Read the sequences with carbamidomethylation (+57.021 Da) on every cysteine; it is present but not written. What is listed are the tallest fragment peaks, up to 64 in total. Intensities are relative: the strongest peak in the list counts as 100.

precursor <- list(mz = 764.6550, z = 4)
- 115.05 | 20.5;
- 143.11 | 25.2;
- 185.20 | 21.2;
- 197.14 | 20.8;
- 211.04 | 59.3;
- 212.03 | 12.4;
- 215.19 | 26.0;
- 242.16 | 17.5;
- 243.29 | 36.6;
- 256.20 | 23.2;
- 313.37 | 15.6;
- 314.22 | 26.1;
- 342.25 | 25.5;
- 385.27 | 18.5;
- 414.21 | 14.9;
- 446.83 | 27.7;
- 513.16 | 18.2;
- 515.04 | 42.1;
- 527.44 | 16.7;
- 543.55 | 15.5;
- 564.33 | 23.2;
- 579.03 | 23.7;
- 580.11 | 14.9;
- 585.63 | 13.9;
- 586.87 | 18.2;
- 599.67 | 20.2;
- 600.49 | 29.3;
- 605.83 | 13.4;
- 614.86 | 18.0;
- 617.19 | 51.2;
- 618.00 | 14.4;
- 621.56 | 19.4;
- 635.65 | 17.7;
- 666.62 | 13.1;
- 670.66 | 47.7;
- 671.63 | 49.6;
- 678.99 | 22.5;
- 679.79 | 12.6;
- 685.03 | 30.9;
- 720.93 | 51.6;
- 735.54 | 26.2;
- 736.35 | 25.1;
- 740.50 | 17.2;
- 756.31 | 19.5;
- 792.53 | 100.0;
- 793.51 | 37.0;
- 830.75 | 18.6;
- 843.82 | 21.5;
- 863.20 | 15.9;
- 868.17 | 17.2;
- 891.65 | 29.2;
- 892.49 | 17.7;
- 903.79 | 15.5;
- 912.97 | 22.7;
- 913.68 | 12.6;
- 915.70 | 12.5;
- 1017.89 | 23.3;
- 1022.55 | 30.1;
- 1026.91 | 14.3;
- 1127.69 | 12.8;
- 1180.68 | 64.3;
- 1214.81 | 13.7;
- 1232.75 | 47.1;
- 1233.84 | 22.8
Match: AALEAAGLPVLHTETHIVPLMVGDAELCK (confidence 90%)
Modified residues: only the fixed ones; Molecular formula: C135H223N35O41S2; Precursor neutral mass: 3054.591 Da
Peak assignments:
143.11  b2
211.04  y3^2+
256.20  b3
385.27  b4
527.44  b6
617.19  y11^2+
666.62  y12^2+
735.54  y6
792.53  y7
793.51  y7 isotope
863.20  b17^2+
891.65  y8
892.49  y8 isotope
903.79  b18-H2O^2+
912.97  b18^2+
1017.89  b20^2+
1022.55  y9
1214.81  y11-H2O
1232.75  y11
1233.84  y11 isotope

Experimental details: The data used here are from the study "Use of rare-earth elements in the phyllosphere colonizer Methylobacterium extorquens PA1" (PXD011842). The sample originates from Methylorubrum extorquens PA1. Protein digestion was performed with trypsin. The mass spectrometer used was Orbitrap Fusion, with HCD as the fragmentation method. Expect fragment mass errors of up to 0.5 m/z.